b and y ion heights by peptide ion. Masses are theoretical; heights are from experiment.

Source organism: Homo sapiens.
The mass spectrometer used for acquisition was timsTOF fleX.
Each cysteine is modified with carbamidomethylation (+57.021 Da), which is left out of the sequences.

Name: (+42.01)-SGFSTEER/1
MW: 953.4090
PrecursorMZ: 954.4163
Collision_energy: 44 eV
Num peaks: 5
334.1397 829 b3
421.1718 631 b4
433.2041 999 y3
534.2518 481 y4
825.3737 405 y7

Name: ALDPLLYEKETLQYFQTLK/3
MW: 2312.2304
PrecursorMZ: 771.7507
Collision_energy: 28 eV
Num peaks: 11
300.1554 999 b3
464.2504 468 y7++
623.3763 211 b6
637.3373 429 b11++
693.8794 506 b12++
799.4349 403 y6
902.4800 640 y14++
927.4935 570 y7
1007.5484 756 y16++
1043.5771 230 b9
1065.0619 199 y17++

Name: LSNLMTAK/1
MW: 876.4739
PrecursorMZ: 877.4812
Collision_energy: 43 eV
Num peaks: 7
450.2381 485 y4
559.2908 999 b5
563.3221 999 y5
660.3385 271 b6
677.3651 757 y6
731.3756 970 b7
764.3971 899 y7

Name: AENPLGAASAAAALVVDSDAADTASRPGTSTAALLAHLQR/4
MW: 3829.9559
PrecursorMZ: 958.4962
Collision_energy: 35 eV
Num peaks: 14
315.1299 691 b3
412.1827 567 b4
525.2667 715 b5
582.2882 863 b6
641.3673 604 y12++
653.3253 765 b7
718.4044 629 y14++
724.3624 999 b8
811.3945 592 b9
921.5629 579 y8
983.5269 691 y19++
1155.5935 679 y23++
1213.1069 752 y24++
1262.6411 679 y25++

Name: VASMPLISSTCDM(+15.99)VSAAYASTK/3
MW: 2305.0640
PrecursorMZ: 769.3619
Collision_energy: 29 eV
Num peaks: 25
258.1448 260 b3
389.1853 327 b4
406.2296 303 y4
569.2930 999 y5
599.3221 406 b6
640.3301 430 y6
660.2839 509 y12++
710.8078 551 y13++
711.3672 309 y7
712.4062 502 b7
754.3238 176 y14++
797.8398 612 y15++
798.3992 702 y8
799.4382 145 b8
854.3818 757 y16++
886.4703 394 b9
897.4677 279 y9
959.4503 539 y18++
1044.5031 369 y10
1068.4866 194 y20++
1104.0051 454 y21++
1147.5486 164 b11
1159.5299 254 y11
1262.5756 230 b12
1594.6724 327 y15

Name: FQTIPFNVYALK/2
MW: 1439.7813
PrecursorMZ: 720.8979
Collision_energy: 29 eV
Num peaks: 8
276.1343 525 b2
377.1819 618 b3
490.2660 999 b4
854.4771 402 y7
951.5298 402 y8
1064.6139 388 y9
1165.6616 554 y10
1294.6830 446 b11

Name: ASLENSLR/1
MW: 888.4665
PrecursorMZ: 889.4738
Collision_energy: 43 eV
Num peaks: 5
375.2350 999 y3
489.2780 801 y4
602.2780 740 b6
731.4046 654 y6
818.4366 801 y7

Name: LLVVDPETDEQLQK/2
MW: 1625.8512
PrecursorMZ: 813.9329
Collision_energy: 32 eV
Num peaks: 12
275.1714 738 y2
326.2438 353 b3
425.3122 289 b4
540.3392 999 b5
760.3835 133 y6
766.4345 289 b7
861.4312 293 y7
982.5092 92 b9
1087.5266 312 y9
1111.5518 137 b10
1202.5536 472 y10
1301.6219 41 y11

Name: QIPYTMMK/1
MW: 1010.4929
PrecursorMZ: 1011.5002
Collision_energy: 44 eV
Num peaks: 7
409.1938 454 y3
510.2415 636 y4
603.3137 565 b5
734.3542 696 b6
770.3575 999 y6
865.3947 333 b7
883.4416 585 y7

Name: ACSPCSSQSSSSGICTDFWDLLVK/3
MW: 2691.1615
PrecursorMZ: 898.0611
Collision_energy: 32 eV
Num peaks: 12
359.2653 313 y3
587.3763 336 y5
648.8183 999 y10++
733.8710 160 y12++
773.4556 290 y6
878.3131 183 b8
907.9351 587 y16++
920.5240 336 y7
971.9644 503 y17++
1035.5509 984 y8
1136.5986 297 y9
1283.4626 160 b13